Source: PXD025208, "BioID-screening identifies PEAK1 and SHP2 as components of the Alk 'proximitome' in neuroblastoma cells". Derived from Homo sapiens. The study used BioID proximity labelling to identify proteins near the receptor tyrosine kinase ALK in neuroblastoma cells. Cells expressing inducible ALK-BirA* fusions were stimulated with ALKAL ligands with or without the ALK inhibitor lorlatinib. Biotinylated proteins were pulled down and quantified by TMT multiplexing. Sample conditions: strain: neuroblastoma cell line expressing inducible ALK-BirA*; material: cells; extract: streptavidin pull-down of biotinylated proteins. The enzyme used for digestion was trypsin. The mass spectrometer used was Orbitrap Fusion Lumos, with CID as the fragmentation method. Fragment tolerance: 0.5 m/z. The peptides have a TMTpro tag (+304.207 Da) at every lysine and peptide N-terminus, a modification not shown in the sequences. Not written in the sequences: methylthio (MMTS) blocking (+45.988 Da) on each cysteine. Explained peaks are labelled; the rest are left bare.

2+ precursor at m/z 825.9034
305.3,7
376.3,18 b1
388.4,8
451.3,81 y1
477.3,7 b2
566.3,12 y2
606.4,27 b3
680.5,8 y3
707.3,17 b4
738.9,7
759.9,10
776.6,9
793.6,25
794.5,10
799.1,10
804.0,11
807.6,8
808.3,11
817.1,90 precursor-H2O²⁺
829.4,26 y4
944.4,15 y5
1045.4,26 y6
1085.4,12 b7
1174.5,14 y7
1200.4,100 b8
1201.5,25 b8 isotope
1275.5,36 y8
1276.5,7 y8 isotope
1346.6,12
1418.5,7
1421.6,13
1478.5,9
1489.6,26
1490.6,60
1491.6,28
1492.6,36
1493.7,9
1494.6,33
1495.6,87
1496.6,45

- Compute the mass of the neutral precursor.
  M = (m/z − 1.00728) × 2 = 1649.792 Da.

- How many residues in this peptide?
  The peptide has 9 residues.

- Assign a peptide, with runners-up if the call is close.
  ATETDCNDK
Assignment confidence: almost certain

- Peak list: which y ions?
  y1, y2, y3, y4, y5, y6, y7 and y8.

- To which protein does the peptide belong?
  HMG box transcription factor BBX (BBX, Q8WY36), residues 865 to 873.